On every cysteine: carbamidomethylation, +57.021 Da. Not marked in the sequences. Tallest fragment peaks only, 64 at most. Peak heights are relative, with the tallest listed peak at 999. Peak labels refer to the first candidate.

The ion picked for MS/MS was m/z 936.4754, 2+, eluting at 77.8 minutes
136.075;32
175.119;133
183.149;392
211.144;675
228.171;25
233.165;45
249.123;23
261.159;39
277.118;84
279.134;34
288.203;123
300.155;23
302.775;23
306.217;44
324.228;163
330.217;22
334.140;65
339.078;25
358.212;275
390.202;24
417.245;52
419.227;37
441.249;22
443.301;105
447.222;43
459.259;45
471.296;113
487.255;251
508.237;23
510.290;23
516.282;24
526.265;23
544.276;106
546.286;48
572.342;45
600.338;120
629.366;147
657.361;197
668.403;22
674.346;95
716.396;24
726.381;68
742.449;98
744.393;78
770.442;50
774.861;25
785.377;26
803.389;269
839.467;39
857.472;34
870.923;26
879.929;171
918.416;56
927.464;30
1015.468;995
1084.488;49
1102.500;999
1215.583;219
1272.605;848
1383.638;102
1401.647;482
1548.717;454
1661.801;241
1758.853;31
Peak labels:
175.119  y1
288.203  y2
417.245  y3
546.286  y4
674.346  y5
803.389  y6
918.416  y7
1015.468  y8
508.237  y8 2+
1102.500  y9
1215.583  y10
1272.605  y11
1401.647  y12
1548.717  y13
774.861  y13 2+
1661.801  y14
1758.853  y15
879.929  y15 2+
211.144  b2
324.228  b3
471.296  b4
600.338  b5
657.361  b6
770.442  b7
857.472  b8
785.377  y6-H2O
1084.488  y9-H2O
1383.638  y12-H2O
870.923  y15-H2O 2+
306.217  b3-H2O
839.467  b8-H2O
183.149  a2
443.301  a4
572.342  a5
629.366  a6
742.449  a7
927.464  precursor-H2O 2+
233.165  internal LF-CO
249.123  internal FE-CO
261.159  internal LF
277.118  internal FE
300.155  internal EGL
334.140  internal FEG
358.212  internal PLF
390.202  internal LFE
447.222  internal LFEG
487.255  internal PLFE
544.276  internal PLFEG
Best match: IPLFEGLSPDEQEELR
ID confidence: 99%
Elemental formula: C83H130N20O29
Mass error: +2.7 ppm
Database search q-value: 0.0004
Order not shown by the fragments: none

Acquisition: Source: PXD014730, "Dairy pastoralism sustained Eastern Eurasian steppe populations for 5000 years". Dental calculus demineralized, proteins extracted with a modified SP3 protocol, digested and analysed by LC-MS/MS on a Thermo Q Exactive. Conditions of this sample: organism: Homo sapiens (ancient); material: dental calculus; extract: demineralized, SP3 protein extraction. Digestion of the proteins employed trypsin. The mass spectrometer used for acquisition was Q Exactive.